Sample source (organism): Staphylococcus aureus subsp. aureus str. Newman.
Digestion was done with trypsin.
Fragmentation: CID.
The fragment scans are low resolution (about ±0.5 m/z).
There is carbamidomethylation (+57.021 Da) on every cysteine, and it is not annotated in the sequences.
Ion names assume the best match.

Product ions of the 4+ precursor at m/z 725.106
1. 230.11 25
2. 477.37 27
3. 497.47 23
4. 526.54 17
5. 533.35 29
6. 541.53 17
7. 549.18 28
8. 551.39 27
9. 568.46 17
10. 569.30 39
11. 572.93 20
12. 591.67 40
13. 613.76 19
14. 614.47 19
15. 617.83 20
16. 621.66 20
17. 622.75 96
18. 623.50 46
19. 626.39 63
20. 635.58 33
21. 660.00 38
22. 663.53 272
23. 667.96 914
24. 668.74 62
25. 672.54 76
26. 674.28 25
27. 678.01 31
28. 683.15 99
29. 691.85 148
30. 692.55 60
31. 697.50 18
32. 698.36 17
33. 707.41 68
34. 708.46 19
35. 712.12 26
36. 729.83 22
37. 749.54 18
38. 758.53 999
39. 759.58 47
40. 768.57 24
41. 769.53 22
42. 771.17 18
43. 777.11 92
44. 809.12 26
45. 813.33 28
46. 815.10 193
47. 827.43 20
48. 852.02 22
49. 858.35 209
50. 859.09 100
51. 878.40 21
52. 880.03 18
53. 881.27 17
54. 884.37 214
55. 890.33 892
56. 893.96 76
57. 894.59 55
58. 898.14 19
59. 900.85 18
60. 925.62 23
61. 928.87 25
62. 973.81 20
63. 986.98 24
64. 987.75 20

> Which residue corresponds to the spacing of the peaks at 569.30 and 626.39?
A residue mass of 57.02, that of glycine (G), matches the observed gap of 57.09.

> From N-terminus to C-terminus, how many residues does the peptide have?
It has 26 residues.

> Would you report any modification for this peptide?
Reportable modification: yes; a heavy SILAC label on K7 and a heavy SILAC label on R26.

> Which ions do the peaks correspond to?
884.37 = y8, 622.75 = y11^2+, 758.53 = y14^2+, 858.35 = y16^2+, 893.96 = y17^2+, 986.98 = y18^2+, 777.11 = y21^3+, 890.33 = y24^3+, 230.11 = b2, 569.30 = b5, 626.39 = b6, 925.62 = b8, 691.85 = b12^2+, 827.43 = b15^2+, 533.35 = y5-H2O, 683.15 = b12-H2O^2+, 815.10 = y15^2+ or y22^3+

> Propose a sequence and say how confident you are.
NDPELGK(+8)YWASLGDVFVNDAFGTAHR(+10) - high